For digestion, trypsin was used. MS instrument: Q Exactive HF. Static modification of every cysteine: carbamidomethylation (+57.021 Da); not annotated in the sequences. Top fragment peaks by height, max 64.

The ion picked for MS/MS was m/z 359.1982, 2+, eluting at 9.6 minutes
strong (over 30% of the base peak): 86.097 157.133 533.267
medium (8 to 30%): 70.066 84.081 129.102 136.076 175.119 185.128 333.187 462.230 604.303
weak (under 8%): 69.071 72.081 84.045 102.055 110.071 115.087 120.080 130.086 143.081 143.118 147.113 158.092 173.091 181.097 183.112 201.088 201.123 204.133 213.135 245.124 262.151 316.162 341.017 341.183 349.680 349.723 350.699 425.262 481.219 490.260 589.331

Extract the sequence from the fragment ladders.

For the precursor at m/z 359.1982 in charge state 2+, the neutral mass is 716.382 Da.

y series, C-terminal residue first, counted from water plus a proton (19.018):
y1 175.119: +156.101 = R
y2 262.151: +87.032 = S
y3 333.187: +71.036 = A
y4 462.230: +129.043 = E
y5 533.267: +71.037 = A
y6 604.303: +71.036 = A
Taking the last y ion from MH+ leaves 113.09 = L/I

Sequence matched: IAAEASR (theoretical mass 716.382 Da). The steps do not tell L from I, so the letters chosen there are not shown by the ladders.

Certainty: almost certain
Interpreted peaks:
84.045,E-H2O immonium
86.097,L/I immonium
102.055,E immonium
115.087,internal AA-CO
143.081,internal AA
157.133,a2
158.092,y1-NH3
173.091,internal AE-CO
175.119,y1
185.128,b2
201.088,internal AE
245.124,y2-NH3
262.151,y2
316.162,y3-NH3
333.187,y3
462.230,y4
533.267,y5
604.303,y6